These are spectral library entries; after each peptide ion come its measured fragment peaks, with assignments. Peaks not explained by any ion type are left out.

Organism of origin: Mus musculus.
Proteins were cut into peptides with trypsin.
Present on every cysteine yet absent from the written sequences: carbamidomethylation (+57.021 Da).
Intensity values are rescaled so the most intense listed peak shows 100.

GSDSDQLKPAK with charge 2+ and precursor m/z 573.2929
101.071 5 immonium Q
117.066 13 a2
127.050 12 b2-H2O
129.102 52 y1-H2O
130.086 17 y1-NH3
141.102 5 PA-CO internal
145.061 16 b2
147.113 36 y1
169.098 8 PA internal
175.071 7 SD-CO internal
185.055 6 SD-H2O internal
200.139 3 y2-H2O
203.066 16 SD internal
218.150 16 y2
242.077 21 b3-H2O
242.150 3 QL internal
242.185 9 LK internal
244.093 9 DQ internal
260.087 10 b3
297.193 10 y3-H2O
300.081 6 DSD-H2O internal
315.202 100 y3
318.092 3 DSD internal
329.108 6 b4-H2O
331.126 11 SDQ internal
334.209 5 y6-NH3++
347.119 7 b4
357.176 5 DQL internal
400.237 5 y7++
425.287 6 y4-H2O
434.746 4 y8-H2O++
443.296 26 y4
443.752 14 y8++
444.134 8 b5-H2O
444.208 6 SDQL internal
446.152 7 DSDQ internal
462.145 6 b5
492.263 4 y9-H2O++
501.268 15 y9++
535.776 3 y10-H2O++
544.781 13 y10++
556.380 14 y5
564.288 9 precursor-H2O++
590.201 5 b6
667.409 13 y6-NH3
684.440 14 y6
685.274 6 b7-H2O
703.287 8 b7
799.467 18 y7
886.498 22 y8
999.463 4 b10
1001.530 13 y9
Match confidence: secure, 99%

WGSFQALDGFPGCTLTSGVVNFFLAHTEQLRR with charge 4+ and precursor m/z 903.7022
120.081 35 immonium F
133.043 7 immonium C(cam)
155.081 8 PG internal
159.091 9 immonium W
175.119 14 y1
276.133 4 FQ internal
315.111 11 PGC internal
416.158 5 PGCT internal
529.244 5 PGCTL internal
606.266 7 b5
677.299 6 b6
766.413 11 y12++
790.382 8 b7
815.946 18 y13++
835.104 17 y22+++
865.485 10 y14++
893.989 40 y15++
905.405 7 b8
937.506 60 y16++
962.427 6 b9
979.022 4 y17-H2O++
979.522 10 y17-NH3++
988.029 100 y17++
1044.569 31 y18++
1081.512 5 a10
1091.487 8 b10-H2O
1095.096 24 y19++
1109.502 20 b10
1175.116 5 y20++
1203.618 11 y21++
1243.135 5 y22-H2O++
1252.150 12 y22++
Match confidence: secure, 98%

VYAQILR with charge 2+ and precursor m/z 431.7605
101.071 6 immonium Q
136.076 78 immonium Y
158.092 4 y1-NH3
175.119 32 y1
200.103 9 AQ internal
207.112 3 YA-CO internal
235.109 3 YA internal
235.144 52 a2
263.139 13 b2
271.176 4 y2-NH3
288.202 5 y2
313.187 5 AQI internal
363.165 3 YAQ internal
384.259 3 y3-NH3
401.286 9 y3
512.322 3 y4-NH3
529.346 18 y4
583.356 3 y5-NH3
600.382 100 y5
763.445 38 y6
Match confidence: secure, 99%

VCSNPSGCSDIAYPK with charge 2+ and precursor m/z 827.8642
129.102 15 y1-H2O
130.086 5 y1-NH3
133.043 16 immonium C(cam)
136.076 10 immonium Y
147.113 13 y1
157.096 4 PS-CO internal
185.091 6 PS internal
202.082 8 SN internal
226.155 13 y2-H2O
230.059 4 CS-H2O internal
232.111 28 a2
244.165 94 y2
248.070 13 CS internal
260.106 100 b2
329.128 10 b3-H2O
344.102 11 CSN-H2O internal
347.138 16 b3
362.112 19 CSN internal
402.143 7 PSGC internal
407.228 25 y3
443.170 15 b4-H2O
461.180 13 b4
478.264 18 y4
591.349 16 y5
597.776 34 y11++
604.202 23 PSGCSD internal
706.376 4 y6
793.406 11 y7
953.432 8 y8
1010.458 25 y9
1097.498 21 y10
1176.541 5 y11-H2O
1194.544 93 y11
1308.593 10 y12
1395.621 22 y13
1396.615 24 y13 iso1
Match confidence: secure, 99%

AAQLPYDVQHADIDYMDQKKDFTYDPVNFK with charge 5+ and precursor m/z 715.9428
101.071 82 immonium Q
110.072 22 immonium H
115.087 41 a2
120.081 38 immonium F
129.102 37 y1-H2O
136.076 52 immonium Y
143.082 48 b2
147.113 24 y1
271.140 88 b3
294.181 14 y2
344.144 14 DID internal
376.150 26 PYD internal
384.226 12 b4
408.224 19 y3
604.346 100 y5
719.373 18 y6
864.058 21 y21+++
882.431 16 y7
978.128 11 y24+++
983.480 10 y8
1032.480 17 y25+++
1191.562 11 y19++
1245.582 13 y10
Match confidence: secure, 99%